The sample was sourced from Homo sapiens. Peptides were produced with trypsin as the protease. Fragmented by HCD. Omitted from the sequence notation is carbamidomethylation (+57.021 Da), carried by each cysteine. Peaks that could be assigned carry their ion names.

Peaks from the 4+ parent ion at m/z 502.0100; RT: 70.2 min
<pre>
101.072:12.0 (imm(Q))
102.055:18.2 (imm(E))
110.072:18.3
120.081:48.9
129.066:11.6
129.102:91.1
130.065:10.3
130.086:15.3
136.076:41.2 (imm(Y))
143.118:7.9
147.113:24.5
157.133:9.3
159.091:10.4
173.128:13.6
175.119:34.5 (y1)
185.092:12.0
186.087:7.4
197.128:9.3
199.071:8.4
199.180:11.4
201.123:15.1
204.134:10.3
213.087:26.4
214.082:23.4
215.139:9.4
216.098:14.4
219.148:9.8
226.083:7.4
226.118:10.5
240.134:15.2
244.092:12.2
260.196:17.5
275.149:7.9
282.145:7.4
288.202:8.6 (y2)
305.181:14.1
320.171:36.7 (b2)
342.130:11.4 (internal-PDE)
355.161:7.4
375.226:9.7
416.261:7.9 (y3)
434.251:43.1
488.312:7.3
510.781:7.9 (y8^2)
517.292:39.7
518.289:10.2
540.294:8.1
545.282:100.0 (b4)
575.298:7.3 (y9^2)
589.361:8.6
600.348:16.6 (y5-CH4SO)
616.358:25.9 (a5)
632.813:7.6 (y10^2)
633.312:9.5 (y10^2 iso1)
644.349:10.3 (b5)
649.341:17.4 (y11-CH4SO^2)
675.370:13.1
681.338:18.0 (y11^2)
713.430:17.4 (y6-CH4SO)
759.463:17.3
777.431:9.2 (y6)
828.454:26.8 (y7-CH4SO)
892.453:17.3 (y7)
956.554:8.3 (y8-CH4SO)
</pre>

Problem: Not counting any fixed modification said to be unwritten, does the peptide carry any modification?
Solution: Yes, it carries oxidation on M12.

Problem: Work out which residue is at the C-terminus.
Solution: It is arginine (R).

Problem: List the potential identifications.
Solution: RYPQVPDEKDLM[Oxidation]TQLR, probability 99%

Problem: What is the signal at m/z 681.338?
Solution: At m/z 681.338 the ion is y11^2, which denotes the last 11 residues (PDEKDLMTQLR), charge 2+.